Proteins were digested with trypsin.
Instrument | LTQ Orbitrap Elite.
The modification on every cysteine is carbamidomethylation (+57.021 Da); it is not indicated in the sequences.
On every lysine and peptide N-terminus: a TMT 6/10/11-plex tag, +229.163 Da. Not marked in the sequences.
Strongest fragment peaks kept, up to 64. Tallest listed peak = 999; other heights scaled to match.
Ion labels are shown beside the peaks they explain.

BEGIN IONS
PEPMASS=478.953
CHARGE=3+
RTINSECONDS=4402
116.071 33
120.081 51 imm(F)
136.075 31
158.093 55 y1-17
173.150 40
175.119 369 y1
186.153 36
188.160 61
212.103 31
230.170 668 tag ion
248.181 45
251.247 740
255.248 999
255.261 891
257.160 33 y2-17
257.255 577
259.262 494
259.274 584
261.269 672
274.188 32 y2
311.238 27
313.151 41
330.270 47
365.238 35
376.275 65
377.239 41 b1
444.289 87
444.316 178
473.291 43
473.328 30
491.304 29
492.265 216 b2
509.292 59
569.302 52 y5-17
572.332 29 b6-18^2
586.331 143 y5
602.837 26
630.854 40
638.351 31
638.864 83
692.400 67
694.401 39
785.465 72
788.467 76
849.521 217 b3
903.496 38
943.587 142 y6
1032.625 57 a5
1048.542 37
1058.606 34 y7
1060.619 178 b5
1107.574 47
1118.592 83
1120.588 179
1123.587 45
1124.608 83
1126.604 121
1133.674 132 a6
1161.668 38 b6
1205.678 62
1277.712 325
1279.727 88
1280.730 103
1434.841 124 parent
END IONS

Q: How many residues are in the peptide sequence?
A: 8 residues in total.

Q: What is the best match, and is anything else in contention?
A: FDKPNTVR
Estimated confidence: very strong

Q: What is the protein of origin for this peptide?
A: Dermatopontin (MGAL_10B003483, A0A8B6EBN9), residues 132 to 139 (not unique: other genes encoding it, 1).

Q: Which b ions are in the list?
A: b1, b2, b3, b5 and b6.

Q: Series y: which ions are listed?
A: y1, y2, y5, y6 and y7.

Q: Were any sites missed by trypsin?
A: Missed cleavages: none.